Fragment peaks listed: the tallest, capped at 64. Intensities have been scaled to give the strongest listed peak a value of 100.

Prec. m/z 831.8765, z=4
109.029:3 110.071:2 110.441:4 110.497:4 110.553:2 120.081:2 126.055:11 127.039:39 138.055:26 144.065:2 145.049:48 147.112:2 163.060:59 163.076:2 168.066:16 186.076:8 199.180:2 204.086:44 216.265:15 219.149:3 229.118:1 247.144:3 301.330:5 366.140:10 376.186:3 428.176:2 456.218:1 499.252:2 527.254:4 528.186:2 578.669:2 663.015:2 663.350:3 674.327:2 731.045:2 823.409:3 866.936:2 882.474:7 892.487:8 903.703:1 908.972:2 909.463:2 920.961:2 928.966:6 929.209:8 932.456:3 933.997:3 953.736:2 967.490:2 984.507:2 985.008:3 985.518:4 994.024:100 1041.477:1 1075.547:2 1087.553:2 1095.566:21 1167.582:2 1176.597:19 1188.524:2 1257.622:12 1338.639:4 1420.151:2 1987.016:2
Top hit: VAWLN[+1540.5285]RSGIIFAGHDK, high, 90%
Mods: an N-glycan of composition HexNAc2Hex7 on N5
Precursor error: -1.4 ppm
Protein's organism: Mus musculus
Precursor neutral mass: 3323.477 Da
Marked peaks:
147.112 → y1 +K
456.218 → y4 +GHD
527.254 → y5 +A
674.327 → y6 +F
882.474 → y8-H2O
138.055 → ox HexNAc fragment
144.065 → ox HexNAc fragment
168.066 → ox HexNAc-2H2O
186.076 → ox HexNAc-H2O
204.086 → ox HexNAc
366.140 → ox HexHexNAc
528.186 → ox Hex2HexNAc
663.015 → Y1(3+)
892.487 → Y0(2+)
994.024 → Y1(2+)
1095.566 → Y2(2+)
1176.597 → Y3(2+)
1257.622 → Y4(2+)
1338.639 → Y5(2+)
1987.016 → Y1
110.071 → immonium H
120.081 → immonium F
663.350 → Y1(3+)+i

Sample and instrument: Species of origin: Mus musculus. Sample conditions: strain: C57BL/10J; extract: SDS lysate, MED FASP LysC and trypsin digest. Digestion was done with trypsin. Setup: Q Exactive HF, HCD.